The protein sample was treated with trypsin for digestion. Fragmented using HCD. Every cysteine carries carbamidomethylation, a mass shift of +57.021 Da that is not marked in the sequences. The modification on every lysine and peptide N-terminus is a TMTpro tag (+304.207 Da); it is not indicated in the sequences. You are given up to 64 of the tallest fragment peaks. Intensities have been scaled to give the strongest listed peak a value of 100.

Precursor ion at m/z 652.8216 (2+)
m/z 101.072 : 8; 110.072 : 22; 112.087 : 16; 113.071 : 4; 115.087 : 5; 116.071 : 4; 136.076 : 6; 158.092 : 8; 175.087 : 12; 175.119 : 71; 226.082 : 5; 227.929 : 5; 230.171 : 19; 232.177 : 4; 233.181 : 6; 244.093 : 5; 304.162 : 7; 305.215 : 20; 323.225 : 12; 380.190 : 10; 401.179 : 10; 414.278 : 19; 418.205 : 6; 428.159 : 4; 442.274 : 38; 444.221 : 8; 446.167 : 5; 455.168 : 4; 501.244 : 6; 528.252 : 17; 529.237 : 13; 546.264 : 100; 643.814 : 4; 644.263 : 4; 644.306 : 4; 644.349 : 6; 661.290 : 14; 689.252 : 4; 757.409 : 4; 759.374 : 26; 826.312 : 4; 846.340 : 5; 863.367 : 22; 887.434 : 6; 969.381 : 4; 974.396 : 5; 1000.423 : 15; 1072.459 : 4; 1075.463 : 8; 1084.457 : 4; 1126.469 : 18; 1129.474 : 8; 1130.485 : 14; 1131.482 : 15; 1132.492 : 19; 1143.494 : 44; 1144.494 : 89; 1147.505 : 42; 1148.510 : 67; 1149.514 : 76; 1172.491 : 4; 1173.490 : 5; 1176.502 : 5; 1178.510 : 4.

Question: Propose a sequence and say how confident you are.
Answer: HW(+15.99)DQNER
Reliability: probable

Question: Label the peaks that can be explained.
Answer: {"y1": 175.119, "y2": 304.162, "y3": 418.205, "y4": 546.264, "y5": 661.290, "y6": 863.367, "b1": 442.274, "b2": 644.349, "b3": 759.374, "b4": 887.434, "b4^2": 444.221, "b5^2": 501.244, "y1-17": 158.092, "y3-17": 401.179, "y4-18": 528.252, "y4-17": 529.237, "y5-17": 644.263, "y6-17": 846.340, "a1": 414.278, "p-18^2": 643.814, "p-17^2": 644.306, "int. DQ": 244.093, "int. W(+15.99)DQ": 446.167, "immonium Q": 101.072, "immonium H": 110.072, "immonium R-17": 112.087, "cleaved tag": 305.215}